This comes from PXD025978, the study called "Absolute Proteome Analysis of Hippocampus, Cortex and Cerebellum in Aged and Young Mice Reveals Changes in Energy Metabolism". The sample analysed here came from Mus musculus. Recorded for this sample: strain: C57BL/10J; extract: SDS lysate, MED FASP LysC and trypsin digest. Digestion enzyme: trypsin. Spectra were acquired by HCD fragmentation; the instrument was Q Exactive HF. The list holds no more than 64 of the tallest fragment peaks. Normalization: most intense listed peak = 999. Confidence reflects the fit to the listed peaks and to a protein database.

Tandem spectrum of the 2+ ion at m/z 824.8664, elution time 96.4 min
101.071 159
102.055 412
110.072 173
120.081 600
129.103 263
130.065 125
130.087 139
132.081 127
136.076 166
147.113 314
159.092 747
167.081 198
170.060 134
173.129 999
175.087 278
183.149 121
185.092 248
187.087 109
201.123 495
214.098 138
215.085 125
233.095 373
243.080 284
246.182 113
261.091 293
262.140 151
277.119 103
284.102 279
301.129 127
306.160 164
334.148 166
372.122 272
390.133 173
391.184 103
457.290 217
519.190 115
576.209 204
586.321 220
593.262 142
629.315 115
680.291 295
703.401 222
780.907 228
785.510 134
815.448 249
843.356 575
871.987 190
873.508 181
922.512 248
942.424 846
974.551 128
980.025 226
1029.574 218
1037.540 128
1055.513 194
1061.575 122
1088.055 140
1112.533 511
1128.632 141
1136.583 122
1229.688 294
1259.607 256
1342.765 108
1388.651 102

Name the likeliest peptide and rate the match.
#1 EMEFGIVYSCVEDK, probability 0.99

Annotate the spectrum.
y1 at 147.113, y2 at 262.140, y3 at 391.184, y5 at 593.262, y6 at 680.291, y7 at 843.356, y8 at 942.424, y9 at 1055.513, y10 at 1112.533, y11 at 1259.607, y12 at 1388.651, b2 at 261.091, b3 at 390.133, y1-H2O at 129.103, y1-NH3 at 130.087, b2-H2O at 243.080, b3-H2O at 372.122, b4-H2O at 519.190, b5-H2O at 576.209, a1 at 102.055, a2 at 233.095, internal EF at 277.119, Imm-F at 120.081, Imm-Y at 136.076